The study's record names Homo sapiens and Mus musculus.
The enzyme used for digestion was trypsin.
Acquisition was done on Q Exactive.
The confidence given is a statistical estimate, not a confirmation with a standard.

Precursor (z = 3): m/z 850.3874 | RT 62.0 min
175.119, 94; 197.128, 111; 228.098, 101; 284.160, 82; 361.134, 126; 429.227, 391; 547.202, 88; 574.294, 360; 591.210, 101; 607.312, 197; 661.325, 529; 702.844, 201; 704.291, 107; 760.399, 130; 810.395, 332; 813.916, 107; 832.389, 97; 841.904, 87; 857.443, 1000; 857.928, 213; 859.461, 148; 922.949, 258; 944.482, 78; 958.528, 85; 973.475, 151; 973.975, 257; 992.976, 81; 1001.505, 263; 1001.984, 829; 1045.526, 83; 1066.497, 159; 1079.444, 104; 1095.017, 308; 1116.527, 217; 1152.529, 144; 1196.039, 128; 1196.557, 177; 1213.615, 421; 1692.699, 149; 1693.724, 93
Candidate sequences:
1. ASSDGEGTMSRPASVDGSPVSPSTNR - 99%
Modified residues: none | Formula: C100H165N33O43S | Theoretical neutral mass: 2548.1460 Da | Precursor mass error: -2.2 ppm | Explained intensity: 73% | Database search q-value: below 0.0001 | Residues whose order the peaks leave open: A1-S2, M9-S10, P12-V15, P22-N25
Peak labels: 857.443 y8, 1001.984 y20^2, 661.325 y6, 429.227 y8^2, 574.294 y5, 1095.017 y22^2, 1001.505 y10, 922.949 y18^2, 973.975 y19^2 isotope, 1116.527 y11, 1066.497 y21^2, 973.475 y19^2, 1692.699 b18, 1152.529 y23^2, 760.399 y7, 1196.039 y24^2, 361.134 b4, 197.128 int(PV), 813.916 y16^2, 1079.444 b11, 228.098 b3-18, 175.119 y1, 547.202 b6, 284.160 int(SPV), 992.976 y20-18^2, 944.482 y9